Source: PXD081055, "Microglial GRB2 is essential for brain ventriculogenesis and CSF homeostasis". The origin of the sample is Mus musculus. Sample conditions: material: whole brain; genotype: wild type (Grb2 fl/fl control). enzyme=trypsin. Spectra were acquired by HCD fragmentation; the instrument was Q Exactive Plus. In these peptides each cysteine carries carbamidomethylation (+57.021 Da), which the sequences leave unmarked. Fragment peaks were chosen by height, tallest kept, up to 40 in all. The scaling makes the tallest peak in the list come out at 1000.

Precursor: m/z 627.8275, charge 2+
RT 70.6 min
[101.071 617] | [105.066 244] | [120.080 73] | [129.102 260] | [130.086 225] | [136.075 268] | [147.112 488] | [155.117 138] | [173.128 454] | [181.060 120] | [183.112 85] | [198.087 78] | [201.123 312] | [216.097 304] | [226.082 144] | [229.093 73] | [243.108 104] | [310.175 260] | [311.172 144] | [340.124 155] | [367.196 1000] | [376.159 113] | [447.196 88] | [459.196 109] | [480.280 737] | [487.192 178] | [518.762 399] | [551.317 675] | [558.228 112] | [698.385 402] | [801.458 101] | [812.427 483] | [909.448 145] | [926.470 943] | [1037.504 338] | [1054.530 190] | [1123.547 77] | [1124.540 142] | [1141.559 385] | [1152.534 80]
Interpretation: LSQNNFALGYK (0.99)
PTMs: none; Molecular formula: C57H87N15O17; Monoisotopic mass: 1253.6404 Da; Backbone bonds with an ion: 10 of 10; Taxon: Mus musculus
Assignments: 367.20 is y3; 926.47 is y8; 480.28 is y4; 551.32 is y5; 101.07 is immonium Q; 147.11 is y1; 812.43 is y7; 173.13 is a2; 698.39 is y6; 1141.56 is y10; 1037.50 is y9-NH3; 201.12 is b2; 216.10 is int SQ; 136.08 is immonium Y; 129.10 is y1-H2O; 310.18 is y2; 130.09 is y1-NH3; 1054.53 is y9; 909.45 is y8-NH3; 311.17 is b3-H2O; 1124.54 is y10-NH3; 376.16 is int NNF; 243.11 is int QN; 447.20 is int NNFA; 183.11 is b2-H2O; 198.09 is int SQ-H2O; 1123.55 is y10-H2O; 229.09 is int NN; 120.08 is immonium F